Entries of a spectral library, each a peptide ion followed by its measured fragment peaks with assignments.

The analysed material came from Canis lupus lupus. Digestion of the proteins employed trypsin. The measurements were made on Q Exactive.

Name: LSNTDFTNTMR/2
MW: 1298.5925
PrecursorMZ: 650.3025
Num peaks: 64
120.080 13 imm F
129.102 12
131.117 41
147.112 10
155.117 9
171.076 10
173.128 47 a2
175.118 25 y1
180.101 11
185.164 29
188.102 15 int NT-CO
201.122 34 b2
202.081 17 int SN
213.159 11
216.097 24 int NT
225.122 21
230.094 9
242.149 47
258.086 16
258.143 9
275.170 10
285.118 8
297.153 9 b3-H2O
306.158 12 y2
315.163 8 b3
371.190 13
385.221 10
386.201 13
401.212 12
403.228 13
407.205 18 y3
484.217 10 y8-H2O(2+)
516.312 23
518.728 10
521.247 30 y4
530.255 8
535.747 9
541.238 20 y9-H2O(2+)
544.753 87
584.753 7 y10-H2O(2+)
585.320 18
622.295 73 y5
629.398 14
730.355 8
730.446 15
769.362 100 y6
801.478 22
831.417 39
884.388 98 y7
930.521 22
967.426 8 y8-H2O
985.435 69 y8
991.448 23
995.417 8
1041.524 16
1059.563 65
1082.455 16 y9-NH3
1088.498 43
1099.478 54 y9
1168.499 11 y10-H2O
1169.486 19 y10-NH3
1170.609 9
1186.510 51 y10
1197.480 9
Conf.: near certain

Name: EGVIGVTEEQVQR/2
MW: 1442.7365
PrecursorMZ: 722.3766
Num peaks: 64
101.071 2 imm Q
102.055 3 a1
110.071 6
116.171 5
120.081 8
127.086 4
129.102 7 int GV-CO
136.075 3
147.113 3
157.097 2 int GV
165.102 2
169.060 5 b2-H2O
171.112 3 int IG
173.092 2
175.119 10 y1
185.164 3
187.071 29 b2
201.122 3 int VT
225.160 2
230.113 3
240.133 10
251.149 3
258.144 11 a3
268.128 7 b3-H2O
270.181 4 int GVI
286.139 40 b3
303.176 6 y2
315.166 2
340.186 3
343.160 6
353.217 8
371.228 6 a4
380.143 2
381.213 6 b4-H2O
399.221 3 b4
402.245 4 y3
410.239 2
414.233 2
428.248 5 a5
438.234 10 b5-H2O
442.228 4
453.270 2
456.244 5 b5
527.320 2
530.305 9 y4
533.282 3
578.799 2
579.812 4 y10(2+)
659.345 15 y5
701.338 2
788.388 17 y6
871.419 2 y7-H2O
889.435 73 y7
942.505 4
973.486 3
978.489 2
988.503 22 y8
1027.523 3 y9-H2O
1028.512 3
1045.524 100 y9
1086.487 2
1101.540 3
1158.608 27 y10
1168.532 4
Conf.: near certain

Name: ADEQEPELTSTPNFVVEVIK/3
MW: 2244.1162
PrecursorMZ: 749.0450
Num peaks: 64
159.076 8 a2
171.076 8
187.071 19 b2
199.107 11 int TP
205.096 9
212.102 25 int PN
227.102 31 int EP
228.134 9
240.097 17 int EQ-H2O
245.076 9 int DE
258.108 23 int EQ
260.196 13 y2
276.133 24
316.111 12 b3
318.180 13
328.186 8 int VVE
333.155 28
335.206 17
338.134 7
340.186 22 int PEL
359.169 15 int PNF
359.262 10 y3
375.201 9
381.211 11
402.161 9
413.220 8
418.243 8
423.223 19
432.223 28
441.232 16 int PELT
442.279 11
444.169 12 b4
446.239 57
458.239 14 int PNFV
488.309 14 y4
500.284 23
510.256 7
517.312 28
522.807 44 y9(2+)
528.279 13
539.329 24
545.306 45
552.264 9
555.205 7 b5-H2O
557.308 10 int PNFVV
573.213 39 b5
587.373 35 y5
593.292 7
611.303 10
686.345 15 int PNFVVE
686.450 24 y6
698.314 13
702.396 12
785.421 17
799.308 22 b7
833.512 30 y7
904.454 7
912.382 14 b8
947.552 30 y8
1044.607 100 y9
1145.652 12 y10
1196.659 9
1232.688 17 y11
1333.723 11 y12
Conf.: near certain

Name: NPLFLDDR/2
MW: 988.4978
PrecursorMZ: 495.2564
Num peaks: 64
70.065 64 imm P
72.081 18
73.925 5
74.060 4
84.045 3
84.081 9
86.097 78 imm L/I
87.055 8 a1
97.351 3
104.053 4
110.071 7
112.112 5
120.080 18 imm F
127.086 4
129.102 7
130.086 4
131.117 4
136.075 18
143.117 3
146.096 13
147.112 7
157.133 5
171.148 3
175.118 28 y1
183.148 21 int PL-CO
184.107 9 a2
187.143 3
195.075 10 b2-NH3
211.143 10 int PL
212.102 12 b2
220.144 3
221.127 11
233.164 6 int LF-CO
244.165 7
249.123 9
259.179 17
261.158 4 int LF
265.116 3
266.149 9
290.144 56 y2
291.131 13
307.175 8 b3-H2O
308.159 22 b3-NH3
325.185 19 b3
331.167 3
368.195 18
388.144 3 y3-NH3
396.189 4
405.171 29 y3
412.769 3
414.269 4
438.232 14 y7(2+)
457.222 3
477.735 3
478.228 35
518.254 43 y4
641.593 3
665.322 100 y5
696.349 5
702.339 9
705.366 6
778.406 32 y6
804.450 3
875.445 5
Conf.: near certain

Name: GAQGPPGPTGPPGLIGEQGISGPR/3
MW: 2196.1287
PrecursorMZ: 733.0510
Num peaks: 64
155.081 6 int GP
172.071 4
175.119 8 y1
186.087 4 int QG
187.070 5 int GE
227.138 5
228.133 9
240.097 4 b3-NH3
252.133 6 int GPP
257.123 6 b3
260.195 5
272.171 5 y2
285.155 7 y6-NH3(2+)
314.144 7 b4
323.133 5
327.201 7
329.192 14 y3
411.198 4 b5
416.224 19 y4
507.260 7
508.251 5 b6
529.307 7 y5
536.266 4
565.270 5 b7
586.329 36 y6
678.350 4
689.378 14 y14(2+)
697.357 5 y7-NH3
714.387 26 y7
758.378 6
776.350 9
802.380 4 b10-H2O
815.402 5
820.393 13 b10
843.433 15 y8
845.454 4 y18(2+)
847.386 7
871.474 8
872.456 5
883.423 5 y9-NH3
893.973 5 y19(2+)
900.451 100 y9
938.372 4
942.504 13 y20(2+)
942.994 8
943.465 6
944.449 6
975.448 6
1005.502 5
1006.516 7
1013.534 32 y10
1041.567 4
1053.478 4
1067.437 4
1071.516 22 b13
1081.572 8
1138.507 8
1166.590 6 b14-H2O
1183.641 4 y12
1184.603 23 b14
1237.555 9
1280.693 16 y13
1297.684 6 b15
1351.641 6
Conf.: near certain